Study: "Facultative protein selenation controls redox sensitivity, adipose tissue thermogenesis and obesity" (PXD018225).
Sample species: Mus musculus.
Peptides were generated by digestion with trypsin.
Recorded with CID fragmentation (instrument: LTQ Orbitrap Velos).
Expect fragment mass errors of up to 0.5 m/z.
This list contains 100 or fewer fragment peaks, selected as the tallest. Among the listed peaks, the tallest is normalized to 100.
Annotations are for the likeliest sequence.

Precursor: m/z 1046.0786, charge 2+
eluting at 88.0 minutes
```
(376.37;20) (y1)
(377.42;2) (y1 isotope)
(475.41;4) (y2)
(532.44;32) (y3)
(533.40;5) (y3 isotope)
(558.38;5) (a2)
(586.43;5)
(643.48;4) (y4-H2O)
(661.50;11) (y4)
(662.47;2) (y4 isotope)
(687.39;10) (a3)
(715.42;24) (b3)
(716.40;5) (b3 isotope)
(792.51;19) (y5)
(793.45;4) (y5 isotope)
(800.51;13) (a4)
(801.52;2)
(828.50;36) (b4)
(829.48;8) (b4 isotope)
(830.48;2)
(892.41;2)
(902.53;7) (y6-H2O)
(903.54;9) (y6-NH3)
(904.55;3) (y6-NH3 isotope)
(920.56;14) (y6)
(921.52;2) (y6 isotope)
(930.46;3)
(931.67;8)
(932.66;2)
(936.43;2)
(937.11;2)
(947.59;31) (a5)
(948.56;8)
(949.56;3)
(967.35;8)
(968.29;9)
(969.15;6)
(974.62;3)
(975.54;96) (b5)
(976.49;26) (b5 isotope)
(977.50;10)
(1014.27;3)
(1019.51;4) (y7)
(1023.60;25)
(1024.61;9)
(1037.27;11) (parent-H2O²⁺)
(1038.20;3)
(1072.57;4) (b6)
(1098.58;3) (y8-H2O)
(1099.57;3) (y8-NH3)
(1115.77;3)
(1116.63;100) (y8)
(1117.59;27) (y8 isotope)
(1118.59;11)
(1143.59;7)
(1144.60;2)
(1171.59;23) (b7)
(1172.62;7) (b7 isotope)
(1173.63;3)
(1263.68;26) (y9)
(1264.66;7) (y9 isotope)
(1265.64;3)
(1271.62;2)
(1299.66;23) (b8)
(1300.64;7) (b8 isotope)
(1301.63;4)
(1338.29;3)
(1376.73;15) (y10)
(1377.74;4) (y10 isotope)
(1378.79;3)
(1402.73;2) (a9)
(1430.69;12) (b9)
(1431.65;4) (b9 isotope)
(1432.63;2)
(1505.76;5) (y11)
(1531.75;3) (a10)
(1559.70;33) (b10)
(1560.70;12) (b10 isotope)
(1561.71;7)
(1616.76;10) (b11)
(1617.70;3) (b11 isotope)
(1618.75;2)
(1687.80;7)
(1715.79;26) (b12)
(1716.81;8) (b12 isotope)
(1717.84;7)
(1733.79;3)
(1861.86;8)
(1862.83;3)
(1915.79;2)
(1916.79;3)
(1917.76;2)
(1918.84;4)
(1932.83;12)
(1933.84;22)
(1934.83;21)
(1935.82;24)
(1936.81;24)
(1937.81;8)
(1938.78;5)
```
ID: C[Nethylmaleimide]K[TMT6plex]ELFPVQMEGVK[TMT6plex]
Match confidence: almost certain, 98%
Next best: none found
Modifications: N-ethylmaleimide on C1, a TMT 6/10/11-plex tag on K2 and a TMT 6/10/11-plex tag on K13
Formula: C89[13C]8H157N19[15N]2O25S2
Calculated monoisotopic mass: 2090.1310 Da
Precursor error: +5.6 ppm
Intensity explained: 71%
Bond coverage: 11 of 12
Protein: Mitochondrial import receptor subunit TOM40 homolog (Tomm40, Q9QYA2)
Taxon: Mus musculus
Measured neutral mass: 2090.143 Da
Order taken from the database: C1-K2